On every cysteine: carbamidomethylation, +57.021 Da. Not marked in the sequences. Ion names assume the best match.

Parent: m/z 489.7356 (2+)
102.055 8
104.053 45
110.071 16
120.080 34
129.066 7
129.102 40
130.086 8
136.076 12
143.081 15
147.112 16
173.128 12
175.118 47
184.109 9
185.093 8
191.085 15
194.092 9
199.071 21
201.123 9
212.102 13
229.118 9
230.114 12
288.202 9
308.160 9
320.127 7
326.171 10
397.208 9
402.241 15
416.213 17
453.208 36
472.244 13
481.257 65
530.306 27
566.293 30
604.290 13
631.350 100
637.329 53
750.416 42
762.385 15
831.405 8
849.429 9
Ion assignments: 175.12 is y1 | 288.20 is y2 | 402.24 is y3 | 530.31 is y4 | 631.35 is y5 | 762.39 is y6 | 849.43 is y7 | 831.41 is y7-H2O | 416.21 is y7-H2O^2 | 199.07 is b2-H2O | 102.06 is a1 | 320.13 is a3 | 104.05 is Imm-M
Proposed peptide: (ac)-SSMTQNIR (prob. 99%)
Bond coverage: 7 of 7 | Measured neutral mass: 977.457 Da | Order not fixed by the main ion series: none
Further peaks fit a co-eluting peptide: QTLAIYDR, 2+, precursor 490.26. Ions: 230.11 is b2 | 453.21 is y3 | 566.29 is y4 | 637.33 is y5 | 750.42 is y6

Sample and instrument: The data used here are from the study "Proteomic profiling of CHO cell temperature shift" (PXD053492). Species sampled: Cricetulus griseus. Digestion enzyme: trypsin. Measured on Orbitrap Eclipse (HCD).